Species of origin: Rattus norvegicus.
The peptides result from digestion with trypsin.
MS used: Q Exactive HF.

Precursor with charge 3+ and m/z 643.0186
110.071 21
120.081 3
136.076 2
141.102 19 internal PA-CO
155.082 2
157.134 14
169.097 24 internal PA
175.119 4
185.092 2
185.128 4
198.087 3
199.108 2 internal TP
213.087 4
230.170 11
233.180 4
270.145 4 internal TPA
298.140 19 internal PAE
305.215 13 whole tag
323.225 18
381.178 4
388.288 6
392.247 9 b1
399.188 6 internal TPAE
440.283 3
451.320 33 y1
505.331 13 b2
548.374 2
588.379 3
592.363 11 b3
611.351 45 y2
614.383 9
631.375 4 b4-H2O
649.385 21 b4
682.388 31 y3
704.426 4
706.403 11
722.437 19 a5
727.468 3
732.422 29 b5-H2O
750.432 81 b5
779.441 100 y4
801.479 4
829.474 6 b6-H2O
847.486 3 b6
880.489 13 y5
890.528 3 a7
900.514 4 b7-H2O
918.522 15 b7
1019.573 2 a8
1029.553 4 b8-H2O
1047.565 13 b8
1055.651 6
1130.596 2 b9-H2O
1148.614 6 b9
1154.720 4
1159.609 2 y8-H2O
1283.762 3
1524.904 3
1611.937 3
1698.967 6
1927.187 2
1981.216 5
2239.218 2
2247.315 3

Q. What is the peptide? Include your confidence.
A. [TMTpro]-SISGTPAETPAC[Carbamidomethyl]K[TMTpro], 0.99

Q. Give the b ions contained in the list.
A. b1, b2, b3, b4, b5, b6, b7, b8 and b9.

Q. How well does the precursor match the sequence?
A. Theoretical m/z = 643.0199, thus error = -2.0 ppm.

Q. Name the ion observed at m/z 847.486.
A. m/z 847.486: b6, the first 6 residues (SISGTP), charge 1+.